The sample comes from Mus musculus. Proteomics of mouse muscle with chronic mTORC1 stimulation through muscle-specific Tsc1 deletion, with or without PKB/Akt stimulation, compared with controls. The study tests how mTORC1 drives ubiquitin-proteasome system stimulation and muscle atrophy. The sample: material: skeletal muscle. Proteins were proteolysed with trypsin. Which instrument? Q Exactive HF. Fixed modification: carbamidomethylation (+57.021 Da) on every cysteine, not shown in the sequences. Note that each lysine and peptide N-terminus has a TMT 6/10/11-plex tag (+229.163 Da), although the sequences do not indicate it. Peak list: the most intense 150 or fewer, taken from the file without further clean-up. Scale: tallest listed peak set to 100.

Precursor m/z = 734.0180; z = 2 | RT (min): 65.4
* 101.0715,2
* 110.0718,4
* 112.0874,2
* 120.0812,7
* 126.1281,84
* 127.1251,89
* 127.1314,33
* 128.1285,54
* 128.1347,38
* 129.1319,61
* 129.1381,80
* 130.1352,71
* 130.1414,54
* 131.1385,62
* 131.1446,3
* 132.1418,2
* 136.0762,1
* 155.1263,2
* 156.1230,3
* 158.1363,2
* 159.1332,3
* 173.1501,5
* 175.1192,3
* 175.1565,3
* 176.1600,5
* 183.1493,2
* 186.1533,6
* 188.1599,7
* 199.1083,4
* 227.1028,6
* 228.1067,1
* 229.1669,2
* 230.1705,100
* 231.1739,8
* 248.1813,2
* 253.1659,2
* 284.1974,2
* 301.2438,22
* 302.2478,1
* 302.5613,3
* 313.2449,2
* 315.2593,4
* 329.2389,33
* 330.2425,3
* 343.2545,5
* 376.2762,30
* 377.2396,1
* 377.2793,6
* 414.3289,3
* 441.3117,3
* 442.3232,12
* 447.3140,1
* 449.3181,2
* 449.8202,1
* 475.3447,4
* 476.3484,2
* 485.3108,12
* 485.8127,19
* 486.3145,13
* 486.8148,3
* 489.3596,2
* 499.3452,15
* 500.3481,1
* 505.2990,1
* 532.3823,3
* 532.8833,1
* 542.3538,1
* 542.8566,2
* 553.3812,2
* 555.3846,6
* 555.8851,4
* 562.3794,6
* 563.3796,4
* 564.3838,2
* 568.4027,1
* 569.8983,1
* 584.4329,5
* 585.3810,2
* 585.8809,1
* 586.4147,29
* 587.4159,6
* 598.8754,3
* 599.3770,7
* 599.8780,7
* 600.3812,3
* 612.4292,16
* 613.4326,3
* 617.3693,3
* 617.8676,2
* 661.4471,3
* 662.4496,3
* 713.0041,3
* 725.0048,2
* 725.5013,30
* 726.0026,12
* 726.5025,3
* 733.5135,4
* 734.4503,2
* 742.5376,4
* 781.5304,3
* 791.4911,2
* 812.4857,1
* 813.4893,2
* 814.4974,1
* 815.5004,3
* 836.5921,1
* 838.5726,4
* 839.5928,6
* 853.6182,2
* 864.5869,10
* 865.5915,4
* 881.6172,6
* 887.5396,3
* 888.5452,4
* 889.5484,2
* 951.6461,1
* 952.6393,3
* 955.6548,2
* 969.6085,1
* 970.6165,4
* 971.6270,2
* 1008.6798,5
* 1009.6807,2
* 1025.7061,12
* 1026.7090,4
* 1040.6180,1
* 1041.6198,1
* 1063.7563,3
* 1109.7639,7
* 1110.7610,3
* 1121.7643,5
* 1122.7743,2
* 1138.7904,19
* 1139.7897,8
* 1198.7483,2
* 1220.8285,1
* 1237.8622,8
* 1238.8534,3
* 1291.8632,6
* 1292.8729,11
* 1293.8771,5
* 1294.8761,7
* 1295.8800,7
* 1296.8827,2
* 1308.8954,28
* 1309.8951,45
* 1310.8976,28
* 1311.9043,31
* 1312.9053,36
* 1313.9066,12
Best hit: VIGLLRPLK
Reliability: 0.99
Mods: only the fixed ones; Chemical formula: C64[13C]8H129N15[15N]2O14; Calculated mass: 1466.0114 Da; Cleavages seen: 7 of 8; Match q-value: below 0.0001; Taxon: Mus musculus; Neutral mass: 1466.021 Da
Assigned peaks: 112.0874 (imm. R-NH3) | 126.1281 (reporter ion) | 127.1251 (reporter ion) | 127.1314 (reporter ion) | 128.1285 (reporter ion) | 128.1347 (reporter ion) | 129.1319 (reporter ion) | 129.1381 (reporter ion) | 130.1352 (reporter ion) | 130.1414 (reporter ion) | 131.1385 (reporter ion) | 131.1446 (reporter ion) | 132.1418 (reporter ion M+1) | 230.1705 (cleaved tag) | 231.1739 (cleaved tag M+1) | 284.1974 (int IGL) | 301.2438 (a1) | 302.2478 (a1 M+1) | 329.2389 (b1) | 330.2425 (b1 M+1) | 376.2762 (y1) | 377.2793 (y1 M+1) | 414.3289 (a2) | 441.3117 (b6^2) | 442.3232 (b2) | 489.3596 (y2) | 499.3452 (b3) | 500.3481 (b3 M+1) | 568.4027 (y3-H2O) | 569.8983 (y8^2) | 584.4329 (a4) | 586.4147 (y3) | 587.4159 (y3 M+1) | 612.4292 (b4) | 613.4326 (b4 M+1) | 725.0048 (parent-H2O^2) | 838.5726 (y5-NH3) | 853.6182 (a6) | 864.5869 (b6-NH3) | 865.5915 (b6-NH3 M+1) | 881.6172 (b6) | 1008.6798 (y7-NH3) | 1009.6807 (y7-NH3 M+1) | 1025.7061 (y7) | 1026.7090 (y7 M+1) | 1121.7643 (y8-NH3) | 1122.7743 (y8-NH3 M+1) | 1138.7904 (y8) | 1139.7897 (y8 M+1)